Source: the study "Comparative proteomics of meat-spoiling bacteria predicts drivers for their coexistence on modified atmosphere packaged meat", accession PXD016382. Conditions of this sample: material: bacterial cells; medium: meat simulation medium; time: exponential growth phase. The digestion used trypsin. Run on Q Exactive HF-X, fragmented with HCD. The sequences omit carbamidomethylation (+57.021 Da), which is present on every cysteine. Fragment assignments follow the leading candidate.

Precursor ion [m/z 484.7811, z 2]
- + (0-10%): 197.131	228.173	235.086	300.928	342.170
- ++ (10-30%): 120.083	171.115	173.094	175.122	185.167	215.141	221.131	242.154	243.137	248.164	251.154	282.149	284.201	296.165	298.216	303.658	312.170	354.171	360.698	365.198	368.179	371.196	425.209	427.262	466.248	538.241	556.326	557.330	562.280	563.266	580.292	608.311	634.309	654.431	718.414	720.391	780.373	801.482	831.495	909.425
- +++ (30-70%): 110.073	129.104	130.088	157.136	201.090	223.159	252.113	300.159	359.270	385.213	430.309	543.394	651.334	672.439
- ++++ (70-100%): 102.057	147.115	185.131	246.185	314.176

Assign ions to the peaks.
102.06 imm E
147.12 y(1)+
110.07 imm H
129.10 y(1)-H2O+
223.16 a(2)+
130.09 y(1)-NH3+
251.15 b(2)+
718.41 y(6)+
248.16 y(2)+
608.31 b(5)+
831.50 y(7)+

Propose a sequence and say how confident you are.
HILDEITK
Probability: 0.99

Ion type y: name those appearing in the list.
y1, y2, y6 and y7.

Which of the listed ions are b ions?
b2 and b5.

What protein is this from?
Large ribosomal subunit protein bL19 (rplS, A0A1D2L9U0, Brochothrix thermosphacta), residues 2 to 9.